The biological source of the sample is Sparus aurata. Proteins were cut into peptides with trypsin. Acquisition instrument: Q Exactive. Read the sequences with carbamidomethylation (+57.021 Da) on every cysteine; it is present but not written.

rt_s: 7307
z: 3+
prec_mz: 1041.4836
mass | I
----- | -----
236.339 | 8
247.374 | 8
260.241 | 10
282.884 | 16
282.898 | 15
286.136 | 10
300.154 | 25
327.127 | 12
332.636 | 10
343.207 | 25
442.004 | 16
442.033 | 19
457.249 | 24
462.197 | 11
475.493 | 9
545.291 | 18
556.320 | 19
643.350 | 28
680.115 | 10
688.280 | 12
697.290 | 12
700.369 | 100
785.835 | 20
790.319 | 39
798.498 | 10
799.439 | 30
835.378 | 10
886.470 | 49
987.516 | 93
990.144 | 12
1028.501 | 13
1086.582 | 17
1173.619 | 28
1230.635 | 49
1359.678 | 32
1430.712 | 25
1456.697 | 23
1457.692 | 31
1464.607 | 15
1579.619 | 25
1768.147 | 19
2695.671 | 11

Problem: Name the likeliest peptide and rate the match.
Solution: AKGDEEEEDYNLADIAEGSVTSVGSVNPAR (very high, 99%)

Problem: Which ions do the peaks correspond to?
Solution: 343.21 (y3+), 457.25 (y4+), 556.32 (y5+), 643.35 (y6+), 700.37 (y7+), 799.44 (y8+), 886.47 (y9+), 987.52 (y10+), 1086.58 (y11+), 1173.62 (y12+), 1230.64 (y13+), 1359.68 (y14+), 1430.71 (y15+), 697.29 (b12++), 1464.61 (b13+), 1579.62 (b14+), 790.32 (b14++), 688.28 (b12-H2O++), 300.15 (LAD internal)

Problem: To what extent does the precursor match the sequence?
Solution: The deviation from the calculated m/z of 1041.4847 is -1.1 ppm.

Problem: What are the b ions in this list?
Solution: b12, b13 and b14.

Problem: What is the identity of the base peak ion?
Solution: m/z 700.369 is labelled y7+, which refers to the last 7 residues (GSVNPAR), charge 1+.

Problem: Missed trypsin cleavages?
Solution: Yes, 1; the enzyme did not cut after K2.